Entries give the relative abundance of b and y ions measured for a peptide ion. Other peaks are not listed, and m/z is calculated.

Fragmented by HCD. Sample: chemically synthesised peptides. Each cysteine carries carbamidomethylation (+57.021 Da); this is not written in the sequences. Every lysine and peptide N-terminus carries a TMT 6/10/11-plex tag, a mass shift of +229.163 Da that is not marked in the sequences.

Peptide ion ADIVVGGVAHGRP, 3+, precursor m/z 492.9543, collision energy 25
116.071  0.030 y1
233.630  0.170 y4++
269.148  0.230 y5++
318.682  0.070 y6++
329.193  0.200 y3
347.193  0.170 y7++
375.704  0.450 y8++
416.234  0.100 b2
425.238  0.410 y9++
466.252  0.420 y4
529.318  0.570 b3
531.314  0.030 y11++
537.289  0.540 y5
574.835  0.090 b10++
628.387  1.000 b4
636.358  0.070 y6
693.379  0.180 y7
727.455  0.180 b5
750.401  0.640 y8
784.477  0.090 b6
841.498  0.340 b7
849.469  0.180 y9
940.567  0.080 b8
1011.604  0.090 b9

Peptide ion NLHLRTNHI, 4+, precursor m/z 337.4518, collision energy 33
132.102  0.170 y1
269.161  0.060 y2
297.682  0.540 b3++
320.680  0.060 y5++
344.213  1.000 b1
360.215  0.110 b7+++
377.222  0.110 y6++
432.274  0.120 b5++
445.751  0.090 y7++
457.297  0.500 b2
482.798  0.060 b6++
539.820  0.800 b7++
594.356  0.260 b3
640.353  0.050 y5
707.440  0.040 b4
753.437  0.040 y6

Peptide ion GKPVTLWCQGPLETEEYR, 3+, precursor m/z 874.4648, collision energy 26
175.119  0.150 y1
287.192  0.020 b1
322.728  0.110 b2++
338.182  0.430 y2
420.789  0.170 b4++
467.225  0.120 y3
471.313  0.400 b5++
518.751  0.130 y8++
527.855  0.880 b6++
547.262  0.070 y9++
596.267  0.070 y4
611.291  0.070 y10++
620.895  0.850 b7++
644.450  0.100 b2
691.306  0.150 y11++
697.315  0.320 y5
700.910  0.840 b8++
764.939  1.000 b9++
793.450  0.850 b10++
826.358  0.180 y6
840.571  0.090 b4
898.518  0.190 b12++
939.442  0.060 y7
941.618  0.080 b5
963.040  0.380 b13++
989.472  0.030 y16++
1036.495  0.510 y8
1054.703  0.210 b6
1078.085  0.130 b15++
1093.516  0.830 y9
1142.606  0.360 b16++
1221.575  0.350 y10
1224.138  0.100 b17++
1240.782  0.130 b7
1381.605  0.400 y11
1400.812  0.070 b8
1528.871  0.040 b9
1567.685  0.160 y12
1585.892  0.050 b10
1680.769  0.040 y13

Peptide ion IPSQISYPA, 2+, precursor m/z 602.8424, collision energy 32
187.108  1.000 y2
343.254  0.190 b1
350.171  0.060 y3
527.339  0.050 b3
655.398  0.290 b4
768.482  0.100 b5
855.514  0.270 b6
1018.577  0.220 b7

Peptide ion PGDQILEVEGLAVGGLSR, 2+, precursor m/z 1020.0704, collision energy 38
175.119  0.190 y1
262.151  0.040 y2
375.235  0.020 y3
384.244  0.070 b2
432.257  0.030 y4
489.278  0.110 y5
499.271  1.000 b3
588.346  0.060 y6
627.330  0.310 b4
659.383  0.080 y7
740.414  0.220 b5
772.468  0.060 y8
829.489  0.320 y9
853.498  0.160 b6
958.532  0.090 y10
982.541  0.260 b7
1057.600  0.170 y11
1081.609  0.100 b8
1186.643  0.110 y12
1210.652  0.070 b9
1267.673  0.080 b10
1299.727  0.130 y13
1380.757  0.040 b11
1412.811  0.050 y14
1451.794  0.030 b12
1540.869  0.180 y15
1550.863  0.020 b13
1712.918  0.010 y17
1865.022  0.020 b17